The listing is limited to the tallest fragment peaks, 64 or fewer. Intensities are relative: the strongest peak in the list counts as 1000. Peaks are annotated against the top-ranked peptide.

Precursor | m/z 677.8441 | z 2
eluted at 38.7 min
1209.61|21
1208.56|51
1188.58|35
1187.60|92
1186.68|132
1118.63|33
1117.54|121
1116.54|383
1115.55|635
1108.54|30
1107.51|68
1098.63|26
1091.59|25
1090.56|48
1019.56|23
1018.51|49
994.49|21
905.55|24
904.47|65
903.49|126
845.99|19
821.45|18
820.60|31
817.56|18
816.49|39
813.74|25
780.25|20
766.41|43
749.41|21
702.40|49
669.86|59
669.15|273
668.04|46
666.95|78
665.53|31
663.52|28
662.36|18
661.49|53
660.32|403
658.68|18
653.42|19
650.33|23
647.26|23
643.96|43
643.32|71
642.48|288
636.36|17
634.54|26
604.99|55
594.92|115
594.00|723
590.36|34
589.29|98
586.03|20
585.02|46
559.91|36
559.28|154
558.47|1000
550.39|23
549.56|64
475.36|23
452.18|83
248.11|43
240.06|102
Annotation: 248.11 y2, 475.36 y4, 589.29 y5, 702.40 y6, 816.49 y7, 903.49 y8, 1018.51 y9, 1115.55 y10, 558.47 y10++, 1186.68 y11, 594.00 y11++, 642.48 y12++, 240.06 b3, 452.18 b5, 766.41 b8, 994.49 b10, 1107.51 b11, 1208.56 b12, 749.41 b8-NH3, 1090.56 b11-NH3, 669.15 p-H2O++, 590.36 y5 13C, 817.56 y7 13C, 904.47 y8 13C, 1019.56 y9 13C, 1091.59 b11-NH3 13C, 1108.54 b11 13C, 1116.54 y10 13C, 1187.60 y11 13C, 1209.61 b12 13C
Match: APAPDSNINNITK, 90%
Calculated mass: 1353.6888 Da; Matched intensity: 72%; Bond coverage: 12 of 12; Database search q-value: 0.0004; Order not shown by the fragments: none

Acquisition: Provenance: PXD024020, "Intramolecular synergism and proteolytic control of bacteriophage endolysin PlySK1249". Species listed for the study: Streptococcus agalactiae FSL S3-026 and Streptococcus dysgalactiae subsp. equisimilis SK1249. Peptidoglycan digests were filtered (5 kDa) and C18-desalted; gel bands and FASP-digested fractions were trypsin-digested. Nano-LC C18 reversed phase, data-dependent HCD on Q Exactive Plus or Orbitrap Fusion. Protease: trypsin. Fragment tolerance: 0.5 m/z.